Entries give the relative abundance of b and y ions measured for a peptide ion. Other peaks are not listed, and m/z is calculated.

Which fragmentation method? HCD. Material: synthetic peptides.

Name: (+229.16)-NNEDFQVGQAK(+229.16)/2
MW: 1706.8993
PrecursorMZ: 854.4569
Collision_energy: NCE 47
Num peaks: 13
344.21 66 b1
376.28 49 y1
430.26 20 y6^2
447.31 29 y2
458.26 32 b2
561.31 3 y8^2
575.37 6 y3
587.30 24 b3
632.39 22 y4
702.33 100 b4
731.46 7 y5
849.39 17 b5
977.45 13 b6

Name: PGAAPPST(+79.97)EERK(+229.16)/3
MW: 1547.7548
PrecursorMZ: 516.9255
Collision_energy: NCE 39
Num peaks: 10
155.08 64 b2
226.12 100 b3
266.69 4 y2^2
297.16 31 b4
331.21 16 y3^2
376.28 24 y1
394.21 6 b5
395.73 8 y4^2
626.81 26 y8^2
726.36 7 y11^2

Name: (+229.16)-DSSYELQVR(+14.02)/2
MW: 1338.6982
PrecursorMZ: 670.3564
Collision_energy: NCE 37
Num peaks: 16
189.13 100 y1
288.20 8 y2
345.20 40 b1
416.26 5 y3
432.23 10 b2
519.26 18 b3
529.35 18 y4
658.39 3 y5
682.32 19 b4
811.37 51 b5
821.45 3 y6
908.48 4 y7
924.45 20 b6
995.52 16 y8
1052.51 16 b7
1151.58 4 b8

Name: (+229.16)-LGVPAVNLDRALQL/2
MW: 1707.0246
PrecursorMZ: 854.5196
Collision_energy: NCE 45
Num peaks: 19
132.10 2 y1
260.16 3 y2
343.25 40 b1
400.28 100 b2
499.34 44 b3
596.40 2 b4
600.38 29 y5
632.88 1 b10^2
667.43 24 b5
715.41 4 y6
766.50 8 b6
828.49 3 y7
880.55 8 b7
942.54 2 y8
1041.61 2 y9
1108.66 2 b9
1112.64 2 y10
1209.69 18 y11
1365.78 7 y13

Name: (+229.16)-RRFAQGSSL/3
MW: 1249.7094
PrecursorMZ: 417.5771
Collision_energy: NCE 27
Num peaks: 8
132.10 100 y1
219.13 61 y2
271.69 4 b2^2
380.74 8 b4^2
444.77 12 b5^2
473.28 25 b6^2
516.80 69 b7^2
560.31 94 b8^2

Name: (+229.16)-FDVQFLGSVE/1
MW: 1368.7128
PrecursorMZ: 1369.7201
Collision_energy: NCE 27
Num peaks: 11
377.24 6 b1
492.27 29 b2
591.33 23 b3
651.33 1 y6
719.39 49 b4
779.39 2 y7
866.46 70 b5
979.55 100 b6
1036.57 40 b7
1123.60 58 b8
1222.67 61 b9

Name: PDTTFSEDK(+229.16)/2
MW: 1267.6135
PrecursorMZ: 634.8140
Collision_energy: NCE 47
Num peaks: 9
213.09 100 b2
314.13 22 b3
376.28 81 y1
415.18 2 b4
491.30 27 y2
620.35 15 y3
707.38 30 y4
854.45 10 y5
955.49 3 y6

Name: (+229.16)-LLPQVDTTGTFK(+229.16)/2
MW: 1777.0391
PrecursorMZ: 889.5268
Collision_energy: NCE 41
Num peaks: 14
343.25 100 b1
376.28 19 y1
456.34 39 b2
523.34 11 y2
553.39 1 b3
624.39 4 y3
681.41 11 y4
780.52 1 b5
782.46 5 y5
883.51 8 y6
895.55 2 b6
998.54 4 y7
1097.60 3 y8
1322.72 4 y10

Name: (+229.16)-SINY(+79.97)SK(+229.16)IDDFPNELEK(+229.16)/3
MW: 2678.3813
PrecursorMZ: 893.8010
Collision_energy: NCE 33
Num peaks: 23
317.20 7 b1
376.28 26 y1
430.29 8 b2
479.77 6 y6^2
505.32 11 y2
544.33 3 b3
616.33 8 b6^2
618.40 8 y3
672.87 12 b7^2
730.38 41 b8^2
747.45 9 y4
787.90 100 b9^2
958.54 31 y6
966.98 4 b12^2
1031.50 6 b13^2
1088.04 3 b14^2
1105.61 36 y7
1125.56 5 y14^2
1152.56 6 b15^2
1182.10 3 y15^2
1220.64 15 y8
1335.66 4 y9
1448.75 3 y10

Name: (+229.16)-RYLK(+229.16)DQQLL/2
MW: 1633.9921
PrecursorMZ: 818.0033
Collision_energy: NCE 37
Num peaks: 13
245.19 1 y2
386.27 9 b1
510.34 7 b4^2
549.33 1 b2
567.86 100 b5^2
631.88 14 b6^2
662.42 2 b3
695.91 35 b7^2
752.46 12 b8^2
973.59 2 y6
1086.67 1 y7
1134.70 4 b5
1249.74 3 y8

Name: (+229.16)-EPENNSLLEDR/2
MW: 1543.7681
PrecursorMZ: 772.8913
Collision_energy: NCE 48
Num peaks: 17
175.12 100 y1
290.15 38 y2
359.21 70 b1
419.19 6 y3
456.27 8 b2
532.27 6 y4
585.31 17 b3
645.36 4 y5
699.35 18 b4
732.39 5 y6
813.39 10 b5
846.43 2 y7
900.43 9 b6
960.47 4 y8
1013.51 1 b7
1089.52 2 y9
1186.57 7 y10

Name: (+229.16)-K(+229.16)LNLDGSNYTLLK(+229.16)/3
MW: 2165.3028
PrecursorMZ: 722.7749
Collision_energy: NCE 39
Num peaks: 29
294.22 9 b1^2
350.76 7 b2^2
376.28 68 y1
407.78 36 b3^2
464.32 9 b4^2
489.36 61 y2
521.84 100 b5^2
550.35 17 b6^2
587.43 9 b1
593.86 27 b7^2
602.44 36 y3
650.88 63 b8^2
700.51 3 b2
703.49 35 y4
732.42 19 b9^2
782.94 15 b10^2
814.56 6 b3
839.48 3 b11^2
866.55 9 y5
896.02 2 b12^2
927.64 2 b4
980.60 3 y6
1042.67 7 b5
1067.63 1 y7
1099.69 2 b6
1124.65 7 y8
1186.72 1 b7
1239.68 2 y9
1300.76 3 b8

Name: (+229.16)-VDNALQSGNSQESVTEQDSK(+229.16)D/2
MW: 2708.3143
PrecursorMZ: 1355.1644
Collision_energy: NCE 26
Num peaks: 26
329.24 19 b1
444.27 69 b2
491.30 7 y2
558.31 13 b3
578.33 100 y3
629.35 17 b4
693.36 13 y4
742.43 36 b5
821.42 20 y5
870.49 37 b6
950.46 14 y6
957.52 15 b7
1014.54 5 b8
1051.51 26 y7
1128.58 9 b9
1150.58 6 y8
1215.62 5 b10
1237.61 20 y9
1288.65 24 b20^2
1343.68 7 b11
1366.65 8 y10
1472.72 8 b12
1581.74 4 y12
1658.82 4 b14
1752.81 3 y14
1839.84 3 y15